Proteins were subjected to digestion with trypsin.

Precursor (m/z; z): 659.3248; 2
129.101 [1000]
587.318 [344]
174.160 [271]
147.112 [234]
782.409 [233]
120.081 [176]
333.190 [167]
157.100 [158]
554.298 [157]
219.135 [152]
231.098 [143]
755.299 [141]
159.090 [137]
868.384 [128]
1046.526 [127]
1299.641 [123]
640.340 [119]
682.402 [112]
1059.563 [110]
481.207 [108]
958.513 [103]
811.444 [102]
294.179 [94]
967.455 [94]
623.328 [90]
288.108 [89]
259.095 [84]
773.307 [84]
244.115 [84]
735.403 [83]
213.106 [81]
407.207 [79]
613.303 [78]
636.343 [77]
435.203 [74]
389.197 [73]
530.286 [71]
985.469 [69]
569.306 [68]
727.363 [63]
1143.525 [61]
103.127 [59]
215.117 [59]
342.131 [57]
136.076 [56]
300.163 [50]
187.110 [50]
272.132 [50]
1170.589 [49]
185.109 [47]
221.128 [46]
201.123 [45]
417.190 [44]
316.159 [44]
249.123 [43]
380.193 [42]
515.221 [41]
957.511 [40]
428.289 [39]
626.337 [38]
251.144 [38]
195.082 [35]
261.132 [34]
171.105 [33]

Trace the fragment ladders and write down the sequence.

Precursor m/z 659.3248, charge 2+, neutral mass 1316.635 Da.

The y ladder begins at 19.018 (water plus a proton) and is read from the C-terminus:
y1 147.112: +128.094 = K
y2 333.190: +186.078 = W
y(n) 682.402: +349.212 = a gap, left open
y(n) 811.444: +129.042 = E
y(n) 958.513: +147.069 = F
y(n) 1059.563: +101.050 = T
From: last y ion; to: whole peptide (MH+); difference: 258.08 = tentatively E + E

b fragments, read from the N-terminus, starting with one proton (1.007):
b2 259.095: +258.088 = tentatively E + E
b(n) 773.307: +514.212 = a gap, left open
b(n) 985.469: +212.162 = possibly L/I + V
Delta (MH+ - H2O - last b): 314.16 = possibly K + W

From b 773.307, y 682.402 and the neutral mass: 137.06 = H

Putting the steps together: (258.088 Da)TFEH(212.162 Da)WK. This is not a full sequence.

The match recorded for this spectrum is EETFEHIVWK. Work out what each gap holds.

EE weighs 258.085, for the gap of 258.088.
IV weighs 212.152, for the gap of 212.162.
Peptide mass: 1316.640 Da (calculated).

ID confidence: high
Fragment assignments: {"147.112": "y1+", "333.190": "y2+", "682.402": "y5+", "811.444": "y6+", "958.513": "y7+", "1059.563": "y8+", "530.286": "y8++", "259.095": "b2+", "773.307": "b6+", "985.469": "b8+", "129.101": "y1-H2O+", "1170.589": "y9-H2O+", "342.131": "b3-H2O+", "755.299": "b6-H2O+", "868.384": "b7-H2O+", "967.455": "b8-H2O+", "231.098": "a2+", "380.193": "int(EHI)", "515.221": "int(TFEH)", "120.081": "immonium F", "159.090": "immonium W"}